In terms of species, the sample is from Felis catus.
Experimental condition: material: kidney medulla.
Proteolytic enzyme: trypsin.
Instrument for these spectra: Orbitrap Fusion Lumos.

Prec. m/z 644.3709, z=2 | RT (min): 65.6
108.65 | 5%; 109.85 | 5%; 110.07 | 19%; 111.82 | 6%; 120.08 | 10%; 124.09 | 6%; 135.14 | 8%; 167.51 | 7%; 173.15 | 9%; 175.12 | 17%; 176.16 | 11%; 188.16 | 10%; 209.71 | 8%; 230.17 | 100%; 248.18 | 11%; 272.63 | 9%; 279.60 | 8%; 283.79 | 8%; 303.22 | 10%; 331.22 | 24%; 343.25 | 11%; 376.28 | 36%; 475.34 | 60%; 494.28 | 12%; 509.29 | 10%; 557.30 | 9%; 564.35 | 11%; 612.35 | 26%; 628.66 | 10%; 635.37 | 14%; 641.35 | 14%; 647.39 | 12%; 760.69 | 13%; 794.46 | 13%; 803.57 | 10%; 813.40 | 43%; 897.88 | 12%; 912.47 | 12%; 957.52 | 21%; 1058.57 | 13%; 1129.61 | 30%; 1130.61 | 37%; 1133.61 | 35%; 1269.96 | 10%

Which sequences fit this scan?
- [TMT6plex]-TYFGDVK[TMT6plex] (near certain, 99%)

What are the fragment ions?
120.08,Imm-F
230.17,tag ion
303.22,a1
331.22,b1
376.28,y1
475.34,y2
494.28,b2
635.37,prec-H2O^2
641.35,b3
647.39,y4
794.46,y5
813.40,b5
912.47,b6
957.52,y6

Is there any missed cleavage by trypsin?
Missed cleavages: none.

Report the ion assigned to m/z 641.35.
m/z 641.35 is labelled b3, which refers to the first 3 residues (TYF), charge 1+.

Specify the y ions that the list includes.
y1, y2, y4, y5 and y6.